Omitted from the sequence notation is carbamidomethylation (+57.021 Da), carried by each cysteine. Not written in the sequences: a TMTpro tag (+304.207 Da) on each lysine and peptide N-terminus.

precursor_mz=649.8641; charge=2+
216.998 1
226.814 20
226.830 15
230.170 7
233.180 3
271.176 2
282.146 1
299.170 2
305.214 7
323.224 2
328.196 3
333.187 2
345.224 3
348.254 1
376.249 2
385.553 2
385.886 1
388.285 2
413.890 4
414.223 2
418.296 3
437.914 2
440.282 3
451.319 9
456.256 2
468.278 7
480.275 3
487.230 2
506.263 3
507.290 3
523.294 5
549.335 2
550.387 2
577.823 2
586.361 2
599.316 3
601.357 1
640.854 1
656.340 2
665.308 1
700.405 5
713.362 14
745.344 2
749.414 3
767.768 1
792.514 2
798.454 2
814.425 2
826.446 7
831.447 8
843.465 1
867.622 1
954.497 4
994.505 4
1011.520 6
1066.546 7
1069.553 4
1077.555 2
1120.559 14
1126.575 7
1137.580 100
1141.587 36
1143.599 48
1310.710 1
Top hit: YMGGLQGLR
Conf.: high, 99%
Could also be: nothing close
Modified residues: only the fixed ones; Calculated mass: 1297.7137 Da; Mass error: -0.1 ppm; Explained intensity: 20%; Backbone bonds with an ion: 7 of 8; Measured neutral mass: 1297.714 Da
Assigned peaks: 345.224 y3 +GLR, 586.361 y5 +LQ, 700.405 y7 +GG, 831.447 y8 +M, 468.278 b1 +Y, 599.316 b2 +M, 656.340 b3 +G, 713.362 b4 +G, 826.446 b5 +L, 954.497 b6 +Q, 1011.520 b7 +G, 271.176 y2-NH3, 328.196 y3-NH3, 456.256 y4-NH3, 814.425 y8-NH3, 994.505 b7-NH3, 440.282 a1, 640.854 precursor-H2O²⁺, 305.214 cleaved tag

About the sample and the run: Peptides were produced with trypsin as the protease. Source instrument: Orbitrap Fusion Lumos.